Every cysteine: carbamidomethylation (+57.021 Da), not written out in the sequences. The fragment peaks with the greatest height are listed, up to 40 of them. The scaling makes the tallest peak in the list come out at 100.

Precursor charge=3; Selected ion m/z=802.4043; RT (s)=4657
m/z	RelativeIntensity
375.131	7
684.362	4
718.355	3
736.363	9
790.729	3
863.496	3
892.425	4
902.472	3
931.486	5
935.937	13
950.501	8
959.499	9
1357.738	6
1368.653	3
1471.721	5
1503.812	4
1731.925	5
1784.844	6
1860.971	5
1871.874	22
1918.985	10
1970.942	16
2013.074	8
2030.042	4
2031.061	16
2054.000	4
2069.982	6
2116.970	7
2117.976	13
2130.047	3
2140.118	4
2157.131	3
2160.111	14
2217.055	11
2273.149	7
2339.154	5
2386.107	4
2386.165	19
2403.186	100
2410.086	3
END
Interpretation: MNELGEEVKPHFMAIFSAVQK 0.90
PTMs: none
Elemental formula: C108H169N27O31S2
Calculated monoisotopic mass: 2404.1919 Da
Bonds covered: 7 of 20
What each peak is:
m/z 863.496: y8
m/z 1503.812: y13
m/z 1731.925: y15
m/z 1860.971: y16
m/z 959.499: y17^2+
m/z 2031.061: y18
m/z 2160.111: y19
m/z 375.131: b3
m/z 950.501: y17-18^2+
m/z 2013.074: y18-18

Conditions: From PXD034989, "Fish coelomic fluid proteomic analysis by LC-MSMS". The enzyme used for digestion was trypsin. Recorded on timsTOF Pro.